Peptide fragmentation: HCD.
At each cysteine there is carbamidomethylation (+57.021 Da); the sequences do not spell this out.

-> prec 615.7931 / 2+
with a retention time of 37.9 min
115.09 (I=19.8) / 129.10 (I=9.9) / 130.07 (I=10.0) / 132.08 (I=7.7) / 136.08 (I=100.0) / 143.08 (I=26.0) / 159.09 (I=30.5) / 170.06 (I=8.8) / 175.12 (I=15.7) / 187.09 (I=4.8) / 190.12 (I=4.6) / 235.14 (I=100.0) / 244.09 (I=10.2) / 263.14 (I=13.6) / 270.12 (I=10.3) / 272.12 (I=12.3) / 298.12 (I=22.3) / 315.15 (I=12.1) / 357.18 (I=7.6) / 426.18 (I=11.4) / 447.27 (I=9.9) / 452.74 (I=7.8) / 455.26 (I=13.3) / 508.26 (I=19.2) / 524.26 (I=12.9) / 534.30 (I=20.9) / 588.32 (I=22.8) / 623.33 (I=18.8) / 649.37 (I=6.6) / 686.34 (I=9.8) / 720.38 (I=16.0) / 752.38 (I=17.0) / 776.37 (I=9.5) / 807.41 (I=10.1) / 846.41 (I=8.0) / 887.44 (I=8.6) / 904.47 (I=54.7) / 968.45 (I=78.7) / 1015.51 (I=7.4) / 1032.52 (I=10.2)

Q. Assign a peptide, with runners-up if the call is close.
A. YVSEEVWYR, 0.99

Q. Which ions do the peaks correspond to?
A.
y1	175.12
y3	524.26
y4	623.33
y5	752.38
y7	968.45
b2	263.14
a2	235.14
immonium Y	136.08
immonium W	159.09

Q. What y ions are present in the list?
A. y1, y3, y4, y5 and y7.

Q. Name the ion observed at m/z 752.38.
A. m/z 752.38: y5, the last 5 residues (EVWYR), charge 1+.

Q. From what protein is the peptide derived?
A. AP-2 complex subunit alpha-1 (AP2A1, O95782), residues 456 to 464 (not unique: other genes encoding it, 1).

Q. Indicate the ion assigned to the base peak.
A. Peak m/z 235.14 -> a2: the first 2 residues (YV), charge 1+, minus CO.